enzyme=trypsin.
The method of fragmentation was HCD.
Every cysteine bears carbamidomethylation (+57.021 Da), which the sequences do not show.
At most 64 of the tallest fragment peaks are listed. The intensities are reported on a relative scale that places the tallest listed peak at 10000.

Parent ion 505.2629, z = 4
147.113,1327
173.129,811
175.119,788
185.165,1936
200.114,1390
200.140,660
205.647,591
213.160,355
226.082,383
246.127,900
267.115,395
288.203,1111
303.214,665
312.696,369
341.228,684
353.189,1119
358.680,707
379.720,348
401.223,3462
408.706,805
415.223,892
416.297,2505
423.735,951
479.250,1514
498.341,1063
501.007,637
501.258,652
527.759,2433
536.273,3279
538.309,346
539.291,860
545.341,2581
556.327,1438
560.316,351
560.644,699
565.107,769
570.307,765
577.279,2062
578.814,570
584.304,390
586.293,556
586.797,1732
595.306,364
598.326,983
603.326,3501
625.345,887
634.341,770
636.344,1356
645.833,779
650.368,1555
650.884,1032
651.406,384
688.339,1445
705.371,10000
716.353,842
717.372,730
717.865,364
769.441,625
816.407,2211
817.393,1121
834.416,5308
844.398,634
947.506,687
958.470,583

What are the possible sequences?
[Carbamyl]-RKLDCIQNLECEIRK
Estimated probability: 0.99

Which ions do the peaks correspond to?
705.371 is y5, 834.416 is y6, 536.273 is b8 2+, 545.341 is y4, 416.297 is y3, 527.759 is b8-NH3 2+, 816.407 is y6-H2O, 586.797 is y9-NH3 2+, 479.250 is b7 2+, 688.339 is y5-NH3, 556.327 is b4, 200.114 is b1, 147.113 is y1, 817.393 is y6-NH3, 353.189 is y5 2+, 415.223 is b6 2+, 539.291 is b4-NH3, 716.353 is b5, 408.706 is y6-H2O 2+, 358.680 is b5 2+, 947.506 is y7, 303.214 is y2, 200.140 is y3-NH3 2+, 501.258 is p-NH3 4+ 13C, 501.007 is p-NH3 4+, 586.293 is y9-H2O 2+, 584.304 is b9-NH3 2+, 595.306 is y9 2+, 538.309 is b4-H2O

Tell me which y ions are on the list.
y1, y2, y3, y4, y5, y6, y7 and y9.

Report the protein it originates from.
Transcription regulator protein BACH2 (BACH2, Q9BYV9), residues 666 to 680.

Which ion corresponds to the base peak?
Ion y5 is the peak at m/z 705.371: the last 5 residues (CEIRK), charge 1+.

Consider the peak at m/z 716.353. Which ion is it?
m/z 716.353 is due to b5, that is, the first 5 residues (RKLDC), charge 1+.